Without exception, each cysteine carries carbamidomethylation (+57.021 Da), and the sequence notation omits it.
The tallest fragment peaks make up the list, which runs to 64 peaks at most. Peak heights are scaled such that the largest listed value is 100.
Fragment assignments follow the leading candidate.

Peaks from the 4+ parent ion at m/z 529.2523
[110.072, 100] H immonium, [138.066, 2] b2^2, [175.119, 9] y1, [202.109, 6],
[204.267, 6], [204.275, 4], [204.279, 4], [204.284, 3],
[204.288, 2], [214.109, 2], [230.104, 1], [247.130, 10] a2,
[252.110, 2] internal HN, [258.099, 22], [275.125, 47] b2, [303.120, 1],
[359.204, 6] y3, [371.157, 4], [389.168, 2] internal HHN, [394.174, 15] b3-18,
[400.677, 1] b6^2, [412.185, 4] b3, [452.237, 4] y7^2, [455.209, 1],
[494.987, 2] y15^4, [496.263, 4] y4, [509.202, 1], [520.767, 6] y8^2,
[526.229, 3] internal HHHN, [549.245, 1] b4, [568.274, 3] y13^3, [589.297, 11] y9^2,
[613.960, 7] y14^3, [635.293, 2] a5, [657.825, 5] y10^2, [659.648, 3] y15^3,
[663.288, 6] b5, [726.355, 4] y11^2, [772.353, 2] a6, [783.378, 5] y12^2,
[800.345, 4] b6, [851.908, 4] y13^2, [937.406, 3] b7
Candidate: HHHHNHHHHHNRHPSR
Estimated confidence: firm, 99%
Calculated monoisotopic mass: 2112.9726 Da
Error: +3.6 ppm
From protein: Prickle planar cell polarity protein 3 (PRICKLE3, O43900)
Protein positions: 513-528
Species: Homo sapiens
Order not fixed by the main ion series: H10-R12, P14-S15

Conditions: The sample was taken from Homo sapiens. Deep site-specific mapping of SUMO2/3 acceptor lysines in human U2OS cells using a lysine-deficient (K0) SUMO enrichment strategy, with analysis of co-modification by phosphorylation and other PTMs. Replicate preparations in several series were analysed both unfractionated and as peptide fractions. Experimental condition: strain: U2OS; material: cells; method: Q Exactive HF; fraction: F4. Enzymatic digestion was performed using trypsin. Fragmentation | HCD.